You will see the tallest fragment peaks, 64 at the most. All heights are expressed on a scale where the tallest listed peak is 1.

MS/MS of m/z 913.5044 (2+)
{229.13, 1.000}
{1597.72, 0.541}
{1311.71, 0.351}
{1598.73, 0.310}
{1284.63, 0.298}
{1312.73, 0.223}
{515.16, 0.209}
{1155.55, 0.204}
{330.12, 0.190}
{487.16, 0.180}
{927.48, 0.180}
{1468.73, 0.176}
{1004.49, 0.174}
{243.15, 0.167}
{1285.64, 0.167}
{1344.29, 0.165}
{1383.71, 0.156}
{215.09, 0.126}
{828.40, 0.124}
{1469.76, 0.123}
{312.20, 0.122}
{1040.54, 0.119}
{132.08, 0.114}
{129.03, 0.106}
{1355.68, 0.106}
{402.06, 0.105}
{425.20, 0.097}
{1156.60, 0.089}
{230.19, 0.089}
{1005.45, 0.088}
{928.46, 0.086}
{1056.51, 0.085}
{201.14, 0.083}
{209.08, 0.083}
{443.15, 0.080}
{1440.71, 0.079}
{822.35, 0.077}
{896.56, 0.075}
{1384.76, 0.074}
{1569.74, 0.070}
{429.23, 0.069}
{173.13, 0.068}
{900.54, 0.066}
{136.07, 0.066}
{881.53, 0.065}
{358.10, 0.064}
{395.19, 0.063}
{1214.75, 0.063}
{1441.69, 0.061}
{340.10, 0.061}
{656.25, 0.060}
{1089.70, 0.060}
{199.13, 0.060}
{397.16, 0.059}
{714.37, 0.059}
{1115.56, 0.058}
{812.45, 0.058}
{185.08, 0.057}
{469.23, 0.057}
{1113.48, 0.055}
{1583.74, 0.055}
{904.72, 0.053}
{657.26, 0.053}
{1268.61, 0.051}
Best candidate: LESLVEDLVNRSIEPL [0.90]
PTMs: none | Chemical formula: C80H136N20O28 | Error: +6.0 ppm | Residues whose order the peaks leave open: L1-E2
Marked peaks:
{229.13, 1.000} [y2]
{1597.72, 0.541} [b14]
{1311.71, 0.351} [?]
{1598.73, 0.310} [b14 13C]
{1284.63, 0.298} [y11]
{1312.73, 0.223} [?]
{515.16, 0.209} [?]
{1155.55, 0.204} [y10]
{330.12, 0.190} [b3]
{487.16, 0.180} [?]
{927.48, 0.180} [y8]
{1468.73, 0.176} [b13]
{1004.49, 0.174} [?]
{243.15, 0.167} [b2]
{1285.64, 0.167} [y11 13C]
{1344.29, 0.165} [?]
{1383.71, 0.156} [y12]
{215.09, 0.126} [a2]
{828.40, 0.124} [y7]
{1469.76, 0.123} [b13 13C]
{312.20, 0.122} [b3-H2O]
{1040.54, 0.119} [y9]
{132.08, 0.114} [y1]
{129.03, 0.106} [?]
{1355.68, 0.106} [b12]
{402.06, 0.105} [?]
{425.20, 0.097} [b4-H2O]
{1156.60, 0.089} [y10 13C]
{230.19, 0.089} [?]
{1005.45, 0.088} [?]
{928.46, 0.086} [y8 13C]
{1056.51, 0.085} [?]
{201.14, 0.083} [?]
{209.08, 0.083} [?]
{443.15, 0.080} [b4]
{1440.71, 0.079} [a13]
{822.35, 0.077} [?]
{896.56, 0.075} [?]
{1384.76, 0.074} [y12 13C]
{1569.74, 0.070} [a14]
{429.23, 0.069} [?]
{173.13, 0.068} [?]
{900.54, 0.066} [?]
{136.07, 0.066} [?]
{881.53, 0.065} [b8-H2O]
{358.10, 0.064} [y3]
{395.19, 0.063} [?]
{1214.75, 0.063} [?]
{1441.69, 0.061} [?]
{340.10, 0.061} [y3-H2O]
{656.25, 0.060} [?]
{1089.70, 0.060} [?]
{199.13, 0.060} [?]
{397.16, 0.059} [?]
{714.37, 0.059} [y6]
{1115.56, 0.058} [?]
{812.45, 0.058} [?]
{185.08, 0.057} [?]
{469.23, 0.057} [?]
{1113.48, 0.055} [?]
{1583.74, 0.055} [y14]
{904.72, 0.053} [?]
{657.26, 0.053} [?]
{1268.61, 0.051} [b11]

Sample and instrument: The proteins underwent trypsin digestion. Acquisition: HCD on Orbitrap Fusion. Expect fragment mass errors of up to 0.5 m/z.